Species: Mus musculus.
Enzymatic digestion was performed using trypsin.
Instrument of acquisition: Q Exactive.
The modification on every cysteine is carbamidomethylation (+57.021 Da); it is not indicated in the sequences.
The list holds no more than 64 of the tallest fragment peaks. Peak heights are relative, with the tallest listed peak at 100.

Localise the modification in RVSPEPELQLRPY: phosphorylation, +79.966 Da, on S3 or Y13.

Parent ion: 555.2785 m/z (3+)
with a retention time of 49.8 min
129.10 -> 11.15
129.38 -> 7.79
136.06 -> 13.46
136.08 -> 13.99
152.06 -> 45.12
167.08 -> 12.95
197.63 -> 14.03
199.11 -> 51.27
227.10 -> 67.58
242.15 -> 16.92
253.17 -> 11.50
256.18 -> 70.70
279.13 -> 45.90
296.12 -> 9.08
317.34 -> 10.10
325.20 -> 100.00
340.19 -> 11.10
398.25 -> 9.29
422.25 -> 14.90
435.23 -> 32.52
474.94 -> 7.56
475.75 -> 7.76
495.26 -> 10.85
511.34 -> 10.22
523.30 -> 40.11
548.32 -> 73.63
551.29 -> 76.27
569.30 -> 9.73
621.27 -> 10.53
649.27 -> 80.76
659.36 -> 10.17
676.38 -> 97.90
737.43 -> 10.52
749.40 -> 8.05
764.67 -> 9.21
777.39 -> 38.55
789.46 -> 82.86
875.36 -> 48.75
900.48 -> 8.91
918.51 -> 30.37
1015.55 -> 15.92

Compatible with b5 at 649.27, y5 at 676.38 and y6 at 789.46: S3. Not compatible: Y13. S3 bears the modification, and the peptide is RVS(+79.97)PEPELQLRPY.

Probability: 0.99
Ion assignments: 279.13 [y2], 435.23 [y3], 548.32 [y4], 676.38 [y5], 789.46 [y6], 918.51 [y7], 1015.55 [y8], 256.18 [b2], 649.27 [b5], 875.36 [b7], 659.36 [y5-NH3], 900.48 [y7-H2O], 325.20 [b3-H3PO4], 422.25 [b4-H3PO4], 551.29 [b5-H3PO4], 777.39 [b7-H3PO4], 199.11 [PE-CO internal], 227.10 [PE internal], 242.15 [LQ internal], 340.19 [PEL internal], 398.25 [QLR internal], 511.34 [LQLR internal], 737.43 [PELQLR internal], 136.08 [Y immonium]